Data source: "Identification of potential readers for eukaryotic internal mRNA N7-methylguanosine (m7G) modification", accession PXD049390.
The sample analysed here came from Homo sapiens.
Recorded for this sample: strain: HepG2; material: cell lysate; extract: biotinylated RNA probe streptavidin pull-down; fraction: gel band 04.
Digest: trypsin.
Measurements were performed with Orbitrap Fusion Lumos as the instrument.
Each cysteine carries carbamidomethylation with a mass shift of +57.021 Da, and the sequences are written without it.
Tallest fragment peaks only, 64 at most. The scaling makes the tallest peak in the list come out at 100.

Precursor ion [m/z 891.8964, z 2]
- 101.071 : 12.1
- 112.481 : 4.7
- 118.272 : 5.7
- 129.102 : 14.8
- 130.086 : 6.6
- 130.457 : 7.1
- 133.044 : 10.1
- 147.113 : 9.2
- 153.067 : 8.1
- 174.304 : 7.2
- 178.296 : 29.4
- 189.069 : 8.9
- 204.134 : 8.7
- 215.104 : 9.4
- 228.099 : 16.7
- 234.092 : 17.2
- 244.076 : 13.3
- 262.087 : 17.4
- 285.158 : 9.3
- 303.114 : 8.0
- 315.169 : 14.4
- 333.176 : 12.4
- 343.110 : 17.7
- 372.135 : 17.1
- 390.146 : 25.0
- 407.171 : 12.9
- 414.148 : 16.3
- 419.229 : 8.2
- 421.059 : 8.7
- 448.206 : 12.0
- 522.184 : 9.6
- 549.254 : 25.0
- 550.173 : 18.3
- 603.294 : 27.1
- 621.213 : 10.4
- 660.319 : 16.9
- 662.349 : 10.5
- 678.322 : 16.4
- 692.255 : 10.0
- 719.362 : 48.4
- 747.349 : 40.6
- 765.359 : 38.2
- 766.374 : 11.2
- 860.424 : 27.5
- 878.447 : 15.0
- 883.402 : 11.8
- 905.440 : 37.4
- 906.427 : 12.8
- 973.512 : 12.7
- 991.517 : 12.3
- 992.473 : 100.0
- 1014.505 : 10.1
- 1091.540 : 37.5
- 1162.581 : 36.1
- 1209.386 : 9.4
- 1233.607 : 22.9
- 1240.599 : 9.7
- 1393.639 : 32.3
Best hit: CTQCAAVSWGLTDEGK (firm, 99%)
PTMs: only the fixed ones
Chemical formula: C73H115N21O27S2
Precursor error: +3.9 ppm
Matched intensity: 56%
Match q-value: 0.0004
Protein's organism: Homo sapiens
Neutral mass: 1781.778 Da
Matched peaks:
y9 992.473
y7 719.362
y10 1091.540
y8 905.440
y11 1162.581
y13 1393.639
b3 390.146
y5 549.254
y12 1233.607
b4 550.173
b2 262.087
a2 234.092
b3-H2O 372.135
y1-H2O 129.102
y3-H2O 315.169
b2-H2O 244.076
y3 333.176
immonium Q 101.071
y4 448.206
b5 621.213
a1 133.044
b6 692.255
a4 522.184
y1 147.113
y2 204.134
internal CAA 303.114
y1-NH3 130.086